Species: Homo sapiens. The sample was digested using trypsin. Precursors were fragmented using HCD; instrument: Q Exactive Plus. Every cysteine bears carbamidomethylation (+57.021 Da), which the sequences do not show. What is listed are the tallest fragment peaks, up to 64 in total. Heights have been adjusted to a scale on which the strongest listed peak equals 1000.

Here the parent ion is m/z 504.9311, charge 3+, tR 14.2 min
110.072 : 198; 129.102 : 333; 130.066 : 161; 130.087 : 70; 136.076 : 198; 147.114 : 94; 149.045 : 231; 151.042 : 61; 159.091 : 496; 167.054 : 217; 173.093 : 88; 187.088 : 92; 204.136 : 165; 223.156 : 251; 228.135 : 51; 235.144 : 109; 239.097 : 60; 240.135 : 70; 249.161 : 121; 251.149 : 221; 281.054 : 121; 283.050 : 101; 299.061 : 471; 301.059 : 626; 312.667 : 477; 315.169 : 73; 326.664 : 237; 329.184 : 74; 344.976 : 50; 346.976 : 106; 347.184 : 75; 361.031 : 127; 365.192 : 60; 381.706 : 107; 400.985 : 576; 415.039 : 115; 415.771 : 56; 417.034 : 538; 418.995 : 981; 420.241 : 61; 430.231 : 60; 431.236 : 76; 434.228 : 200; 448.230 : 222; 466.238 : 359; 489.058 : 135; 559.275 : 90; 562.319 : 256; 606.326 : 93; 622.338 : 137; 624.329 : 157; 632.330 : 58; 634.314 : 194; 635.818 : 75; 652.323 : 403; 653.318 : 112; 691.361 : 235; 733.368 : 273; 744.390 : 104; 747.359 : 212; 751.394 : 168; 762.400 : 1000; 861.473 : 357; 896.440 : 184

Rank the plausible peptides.
HINTWVAEKTEGK, 99%

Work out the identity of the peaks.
[(110.072, "Imm-H"), (129.102, "y1-H2O"), (130.087, "y1-NH3"), (147.114, "y1"), (159.091, "Imm-W"), (204.136, "y2"), (223.156, "a2"), (228.135, "internal IN"), (251.149, "b2"), (315.169, "y3-H2O"), (326.664, "b5²⁺"), (329.184, "internal INT"), (347.184, "b3-H2O"), (365.192, "b3"), (381.706, "y7²⁺"), (430.231, "internal AEKT"), (431.236, "y8²⁺"), (434.228, "y4"), (448.230, "b4-H2O"), (466.238, "b4"), (562.319, "y5"), (624.329, "a5"), (634.314, "b5-H2O"), (652.323, "b5"), (691.361, "y6"), (733.368, "b6-H2O"), (744.390, "y7-H2O"), (751.394, "b6"), (762.400, "y7"), (861.473, "y8")]

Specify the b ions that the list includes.
b2, b3, b4, b5 and b6.